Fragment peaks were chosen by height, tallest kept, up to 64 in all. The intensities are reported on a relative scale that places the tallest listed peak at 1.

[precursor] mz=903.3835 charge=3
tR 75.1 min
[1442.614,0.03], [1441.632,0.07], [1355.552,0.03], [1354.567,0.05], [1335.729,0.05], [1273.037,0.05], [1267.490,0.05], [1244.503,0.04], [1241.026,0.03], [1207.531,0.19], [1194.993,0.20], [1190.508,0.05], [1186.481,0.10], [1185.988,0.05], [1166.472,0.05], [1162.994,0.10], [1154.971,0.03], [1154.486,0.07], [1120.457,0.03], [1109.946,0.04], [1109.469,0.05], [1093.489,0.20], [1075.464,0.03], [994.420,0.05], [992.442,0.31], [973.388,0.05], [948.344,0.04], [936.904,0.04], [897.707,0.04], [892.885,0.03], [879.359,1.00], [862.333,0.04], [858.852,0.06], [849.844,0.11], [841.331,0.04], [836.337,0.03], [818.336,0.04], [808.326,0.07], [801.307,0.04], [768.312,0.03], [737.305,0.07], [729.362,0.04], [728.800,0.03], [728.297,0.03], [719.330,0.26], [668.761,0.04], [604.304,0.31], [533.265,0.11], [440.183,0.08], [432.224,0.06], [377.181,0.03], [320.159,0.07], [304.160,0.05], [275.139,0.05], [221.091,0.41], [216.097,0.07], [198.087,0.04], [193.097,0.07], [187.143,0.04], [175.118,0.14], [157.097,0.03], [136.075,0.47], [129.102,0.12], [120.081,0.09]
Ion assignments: immonium F at 120.08, internal GV-CO at 129.10, immonium Y at 136.08, internal GV at 157.10, y1 at 175.12, a2 at 193.10, internal NT-H2O at 198.09, internal NT at 216.10, b2 at 221.09, y2 at 304.16, b3 at 320.16, b4 at 377.18, y3 at 432.22, y7^2 at 440.18, y4 at 533.27, y5 at 604.30, b12-H2O^2 at 668.76, y6 at 719.33, b14^2 at 808.33, b8-H2O at 818.34, b8 at 836.34, b15-H2O^2 at 849.84, b15^2 at 858.85, y7-NH3 at 862.33, y7 at 879.36, parent-NH3^3 at 897.71, y15^2 at 936.90, b9 at 973.39, y8 at 992.44, y16^2 at 994.42, y9 at 1093.49, y18^2 at 1109.47, b10 at 1120.46, y20-CH4SO^2 at 1162.99, y19^2 at 1166.47, y20-H2O^2 at 1185.99, y20-NH3^2 at 1186.48, y10-NH3 at 1190.51, y20^2 at 1194.99, y10 at 1207.53, b11 at 1267.49, y22^2 at 1273.04, parent^2 at 1354.57, y12 at 1441.63
Best candidate: YGVGNTEDHFM[+15.9949]SFNTIC[+57.0215]DATQER
Estimated confidence: confident, 99%
Modifications: oxidation on M11 and carbamidomethylation on C17; Precursor error: +0.3 ppm; Matched intensity: 87%; Bond coverage: 20 of 22

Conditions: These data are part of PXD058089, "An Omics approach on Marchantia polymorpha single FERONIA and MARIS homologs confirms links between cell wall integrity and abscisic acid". The sample material stems from Marchantia polymorpha. Proteolysis: trypsin. Spectra were recorded on Q Exactive Plus using HCD fragmentation.